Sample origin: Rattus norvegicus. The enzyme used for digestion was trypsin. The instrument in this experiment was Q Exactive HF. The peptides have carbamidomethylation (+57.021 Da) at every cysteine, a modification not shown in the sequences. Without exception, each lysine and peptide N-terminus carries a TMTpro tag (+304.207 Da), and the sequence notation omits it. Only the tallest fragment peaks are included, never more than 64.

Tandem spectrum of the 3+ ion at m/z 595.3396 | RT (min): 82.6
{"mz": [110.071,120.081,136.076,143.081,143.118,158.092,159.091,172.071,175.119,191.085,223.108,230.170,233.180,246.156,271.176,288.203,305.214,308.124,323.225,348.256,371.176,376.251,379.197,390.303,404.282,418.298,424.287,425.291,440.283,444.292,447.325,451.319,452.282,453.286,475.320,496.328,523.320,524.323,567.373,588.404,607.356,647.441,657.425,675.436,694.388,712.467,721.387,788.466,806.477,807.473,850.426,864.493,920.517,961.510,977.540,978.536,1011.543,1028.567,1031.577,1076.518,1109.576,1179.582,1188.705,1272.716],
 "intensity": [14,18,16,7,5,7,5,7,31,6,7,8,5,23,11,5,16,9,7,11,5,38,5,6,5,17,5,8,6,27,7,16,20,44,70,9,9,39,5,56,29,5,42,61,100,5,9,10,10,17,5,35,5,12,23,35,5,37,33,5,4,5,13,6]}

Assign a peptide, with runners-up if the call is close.
AVLSMNGLSYGVIR, probability 0.99

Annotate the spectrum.
136.076,immonium Y
158.092,y1-NH3
172.071,internal NG
175.119,y1
271.176,y2-NH3
288.203,y2
305.214,cleaved tag
308.124,internal SYG
348.256,a1
376.251,b1
444.292,y4
447.325,a2
475.320,b2
588.404,b3
607.356,y5
647.441,a4
657.425,b4-H2O
675.436,b4
694.388,y6
788.466,b5-H2O
806.477,b5
807.473,y7
864.493,y8
920.517,b6
961.510,y9-NH3
977.540,b7
978.536,y9
1109.576,y10
1179.582,y11-NH3

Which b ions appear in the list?
b1, b2, b3, b4, b5, b6 and b7.

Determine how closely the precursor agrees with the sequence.
theoretical_mz=595.3402; error=-1.0 ppm.